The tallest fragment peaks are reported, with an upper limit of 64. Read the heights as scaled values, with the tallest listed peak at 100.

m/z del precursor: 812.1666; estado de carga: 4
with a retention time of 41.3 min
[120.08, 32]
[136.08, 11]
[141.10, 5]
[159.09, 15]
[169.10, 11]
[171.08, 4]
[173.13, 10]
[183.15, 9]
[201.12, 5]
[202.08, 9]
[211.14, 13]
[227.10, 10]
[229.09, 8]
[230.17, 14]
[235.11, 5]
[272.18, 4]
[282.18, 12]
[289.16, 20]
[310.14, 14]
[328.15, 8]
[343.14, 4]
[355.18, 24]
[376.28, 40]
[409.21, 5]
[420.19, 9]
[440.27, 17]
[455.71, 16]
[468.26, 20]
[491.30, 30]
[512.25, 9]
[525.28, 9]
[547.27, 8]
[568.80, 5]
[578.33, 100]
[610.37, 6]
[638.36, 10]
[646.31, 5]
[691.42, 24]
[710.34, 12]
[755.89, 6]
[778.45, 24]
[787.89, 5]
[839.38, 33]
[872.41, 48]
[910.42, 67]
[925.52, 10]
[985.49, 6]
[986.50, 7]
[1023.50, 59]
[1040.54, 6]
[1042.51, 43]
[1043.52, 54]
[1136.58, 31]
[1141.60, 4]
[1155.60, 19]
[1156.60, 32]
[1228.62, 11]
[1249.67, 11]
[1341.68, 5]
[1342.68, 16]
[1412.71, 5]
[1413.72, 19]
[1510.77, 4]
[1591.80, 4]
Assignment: (+229.16)-EMGYEAIIINNNPETVSTDFSISDK(+229.16) (prob. 90%)
Mods: a TMT 6/10/11-plex tag on the N-terminus and a TMT 6/10/11-plex tag on K25 | Monoisotopic mass: 3244.6215 Da | Cleavages seen: 17 of 24 | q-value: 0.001 | Measured neutral mass: 3244.637 Da
Peak annotations:
[120.08, 32] <F immonium>
[136.08, 11] <Y immonium>
[141.10, 5] <unknown>
[159.09, 15] <unknown>
[169.10, 11] <unknown>
[171.08, 4] <unknown>
[173.13, 10] <internal TV-CO>
[183.15, 9] <unknown>
[201.12, 5] <internal TV>
[202.08, 9] <unknown>
[211.14, 13] <unknown>
[227.10, 10] <internal PE>
[229.09, 8] <internal NN>
[230.17, 14] <intact tag>
[235.11, 5] <internal FS>
[272.18, 4] <unknown>
[282.18, 12] <unknown>
[289.16, 20] <unknown>
[310.14, 14] <internal PET-H2O>
[328.15, 8] <internal PET>
[343.14, 4] <internal NNN>
[355.18, 24] <unknown>
[376.28, 40] <y1>
[409.21, 5] <unknown>
[420.19, 9] <unknown>
[440.27, 17] <unknown>
[455.71, 16] <unknown>
[468.26, 20] <unknown>
[491.30, 30] <y2>
[512.25, 9] <unknown>
[525.28, 9] <unknown>
[547.27, 8] <b3>
[568.80, 5] <unknown>
[578.33, 100] <y3>
[610.37, 6] <unknown>
[638.36, 10] <unknown>
[646.31, 5] <unknown>
[691.42, 24] <y4>
[710.34, 12] <b4>
[755.89, 6] <unknown>
[778.45, 24] <y5>
[787.89, 5] <unknown>
[839.38, 33] <b5>
[872.41, 48] <unknown>
[910.42, 67] <b6>
[925.52, 10] <y6>
[985.49, 6] <unknown>
[986.50, 7] <unknown>
[1023.50, 59] <b7>
[1040.54, 6] <y7>
[1042.51, 43] <unknown>
[1043.52, 54] <unknown>
[1136.58, 31] <b8>
[1141.60, 4] <y8>
[1155.60, 19] <unknown>
[1156.60, 32] <unknown>
[1228.62, 11] <y9>
[1249.67, 11] <b9>
[1341.68, 5] <y22-NH3 2+>
[1342.68, 16] <unknown>
[1412.71, 5] <unknown>
[1413.72, 19] <unknown>
[1510.77, 4] <unknown>
[1591.80, 4] <b12>

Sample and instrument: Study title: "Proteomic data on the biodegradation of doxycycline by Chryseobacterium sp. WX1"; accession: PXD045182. Taxon: Chryseobacterium sp. P567. The sample: strain: WX1; material: cells; time: 24 h; medium: doxycycline degradation medium. enzyme=trypsin. The peptide ions were fragmented by HCD; the mass spectrometer was Orbitrap Exploris 480.